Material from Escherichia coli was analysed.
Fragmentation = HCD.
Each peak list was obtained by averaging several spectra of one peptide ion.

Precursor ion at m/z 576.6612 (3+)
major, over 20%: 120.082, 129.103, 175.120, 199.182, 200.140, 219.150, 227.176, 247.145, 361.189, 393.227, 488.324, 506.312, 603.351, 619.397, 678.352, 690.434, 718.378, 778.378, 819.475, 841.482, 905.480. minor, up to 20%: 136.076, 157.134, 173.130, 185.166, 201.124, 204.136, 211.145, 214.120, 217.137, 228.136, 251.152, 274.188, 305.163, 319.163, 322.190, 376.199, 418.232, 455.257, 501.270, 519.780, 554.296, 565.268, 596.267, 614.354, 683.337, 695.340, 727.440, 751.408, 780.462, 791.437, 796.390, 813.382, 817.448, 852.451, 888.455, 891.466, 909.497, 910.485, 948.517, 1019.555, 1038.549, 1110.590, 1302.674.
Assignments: 175.12 y1 +R; 322.19 y2 +F; 393.23 y3 +A; 506.31 y4 +I; 619.40 y5 +L; 690.43 y6 +A; 819.48 y7 +E; 948.52 y8 +E; 1019.56 y9 +A; 1302.67 y12 +GPE; 751.41 y14(2+) +AK; 501.27 y14(3+); 227.18 b2 +LI; 780.46 b8; 455.26 b9(2+) +E; 1038.55 b10 +E; 519.78 b10(2+); 305.16 y2-NH3; 376.20 y3-NH3; 199.18 a2; 200.14 internal-AK; 120.08 immonium F
Candidate: LIAKGPEAEEALIAFR, confident, 99%
Mods: none | Theoretical neutral mass: 1726.9618 Da | Intensity explained: 42% | Backbone bonds with an ion: 11 of 15 | From protein: PEP-dependent dihydroxyacetone kinase, phosphoryl donor subunit DhaM (dhaM, P37349) | Location: 217-232